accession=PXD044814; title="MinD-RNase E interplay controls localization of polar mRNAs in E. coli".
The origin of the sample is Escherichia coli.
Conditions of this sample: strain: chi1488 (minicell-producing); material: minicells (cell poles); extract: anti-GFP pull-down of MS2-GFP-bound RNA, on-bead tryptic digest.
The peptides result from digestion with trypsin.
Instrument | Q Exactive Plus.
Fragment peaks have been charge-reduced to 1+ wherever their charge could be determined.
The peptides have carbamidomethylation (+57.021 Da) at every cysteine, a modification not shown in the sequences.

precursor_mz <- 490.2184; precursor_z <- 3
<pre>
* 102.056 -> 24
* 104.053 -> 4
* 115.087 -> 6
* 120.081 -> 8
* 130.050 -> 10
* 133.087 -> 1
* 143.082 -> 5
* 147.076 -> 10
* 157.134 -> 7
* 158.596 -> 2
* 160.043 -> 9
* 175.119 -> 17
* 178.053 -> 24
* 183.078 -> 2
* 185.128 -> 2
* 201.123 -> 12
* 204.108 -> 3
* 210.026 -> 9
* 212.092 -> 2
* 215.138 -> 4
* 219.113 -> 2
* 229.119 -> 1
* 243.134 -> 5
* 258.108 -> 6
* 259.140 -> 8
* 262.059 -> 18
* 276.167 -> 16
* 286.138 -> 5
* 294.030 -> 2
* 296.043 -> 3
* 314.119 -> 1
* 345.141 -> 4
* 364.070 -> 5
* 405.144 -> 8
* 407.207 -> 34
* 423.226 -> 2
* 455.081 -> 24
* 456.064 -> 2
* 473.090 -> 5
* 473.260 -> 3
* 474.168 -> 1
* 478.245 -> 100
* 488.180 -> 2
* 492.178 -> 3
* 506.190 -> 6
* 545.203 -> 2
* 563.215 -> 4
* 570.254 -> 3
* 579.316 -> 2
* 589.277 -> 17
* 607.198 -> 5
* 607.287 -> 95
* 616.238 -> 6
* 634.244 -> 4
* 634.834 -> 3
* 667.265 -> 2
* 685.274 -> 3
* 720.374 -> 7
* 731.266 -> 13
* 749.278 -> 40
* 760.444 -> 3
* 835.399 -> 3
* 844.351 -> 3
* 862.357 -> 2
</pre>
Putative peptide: AADM(ox)TGADIEAMTR
Chance of being right: 0.99
Modified residues: oxidation on M4
Elemental formula: C57H97N17O24S2
Calculated monoisotopic mass: 1467.6334 Da
Precursor error: -0.0 ppm
Share of listed intensity explained: 72%
Protein match: Large ribosomal subunit protein uL11 (rplK, P0A7J9)
Residues whose order the peaks leave open: none
Ion assignments: y4 at 478.245 | y5 at 607.287 | b8 at 749.278 | y3 at 407.207 | imm(E) at 102.056 | y1 at 175.119 | y5-H2O at 589.277 | y2 at 276.167 | b8-H2O at 731.266 | DI-CO internal at 201.123 | y2-NH3 at 259.140 | b4 at 405.144 | y6 at 720.374 | b7-H2O at 616.238 | b5 at 506.190 | a2 at 115.087 | b3 at 258.108 | b2 at 143.082 | IE internal at 243.134 | IE-CO internal at 215.138 | b6 at 563.215 | imm(M) at 104.053 | TGAD internal at 345.141 | b7 at 634.244 | y7 at 835.399 | b9-H2O at 844.351 | y3++ at 204.108 | b7-CH4SO at 570.254 | b5-H2O at 488.180 | b9 at 862.357 | b6-H2O at 545.203 | DI internal at 229.119